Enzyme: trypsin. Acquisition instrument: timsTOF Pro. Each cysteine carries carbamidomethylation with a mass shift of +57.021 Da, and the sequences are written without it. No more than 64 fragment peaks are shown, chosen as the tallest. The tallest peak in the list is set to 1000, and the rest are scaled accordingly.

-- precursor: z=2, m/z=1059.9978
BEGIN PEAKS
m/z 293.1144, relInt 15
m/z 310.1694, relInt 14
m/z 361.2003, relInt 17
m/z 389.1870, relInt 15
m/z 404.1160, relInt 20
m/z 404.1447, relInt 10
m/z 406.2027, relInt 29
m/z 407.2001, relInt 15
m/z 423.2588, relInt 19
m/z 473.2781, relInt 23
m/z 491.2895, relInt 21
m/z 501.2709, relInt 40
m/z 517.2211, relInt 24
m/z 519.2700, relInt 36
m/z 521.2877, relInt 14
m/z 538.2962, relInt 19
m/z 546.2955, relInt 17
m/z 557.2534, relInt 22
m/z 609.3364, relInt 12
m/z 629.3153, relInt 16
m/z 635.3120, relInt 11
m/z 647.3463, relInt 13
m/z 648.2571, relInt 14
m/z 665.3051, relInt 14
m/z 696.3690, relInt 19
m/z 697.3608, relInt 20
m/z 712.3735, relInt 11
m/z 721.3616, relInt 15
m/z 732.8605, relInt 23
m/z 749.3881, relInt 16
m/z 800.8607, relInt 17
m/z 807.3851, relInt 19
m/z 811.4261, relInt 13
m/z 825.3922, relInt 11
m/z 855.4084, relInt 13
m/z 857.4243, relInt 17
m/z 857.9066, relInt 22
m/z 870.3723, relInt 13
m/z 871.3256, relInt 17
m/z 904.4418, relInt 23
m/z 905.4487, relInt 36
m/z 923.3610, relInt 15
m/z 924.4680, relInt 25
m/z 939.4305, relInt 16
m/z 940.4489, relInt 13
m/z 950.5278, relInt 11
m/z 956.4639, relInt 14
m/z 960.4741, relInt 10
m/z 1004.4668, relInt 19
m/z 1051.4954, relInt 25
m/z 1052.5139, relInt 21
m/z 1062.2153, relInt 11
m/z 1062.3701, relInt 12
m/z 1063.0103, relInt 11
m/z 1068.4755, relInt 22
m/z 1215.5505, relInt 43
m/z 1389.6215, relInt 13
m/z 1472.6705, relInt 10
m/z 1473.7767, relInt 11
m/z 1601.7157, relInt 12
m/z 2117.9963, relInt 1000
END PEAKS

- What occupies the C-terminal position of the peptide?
  Lysine (K).

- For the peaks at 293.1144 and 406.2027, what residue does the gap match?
  The gap equals 113.0883 and corresponds to leucine or isoleucine (L/I), which has a residue mass of 113.0841.

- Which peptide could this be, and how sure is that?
  EYLIQEQFENESADIYK (confidence 0.99)

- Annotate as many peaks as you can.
  293.1144,b2
406.2027,b3
423.2588,y3
501.2709,b4-H2O
538.2962,y4
609.3364,y5
647.3463,b5
696.3690,y6
800.8607,y13^2+
807.3851,y7-H2O
825.3922,y7
904.4418,b7
905.4487,y15-NH3^2+
939.4305,y8
1051.4954,b8
1068.4755,y9
1215.5505,y10
1472.6705,y12

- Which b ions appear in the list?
  b2, b3, b5, b7 and b8.

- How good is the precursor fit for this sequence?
  The calculated m/z equals 1059.9969; accordingly, the error equals +0.8 ppm.

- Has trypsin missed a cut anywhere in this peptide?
  Missed sites: 0.

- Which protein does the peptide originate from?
  Lipoprotein (SAMN05444388_101863, A0A1M5HHE6), residues 129 to 145.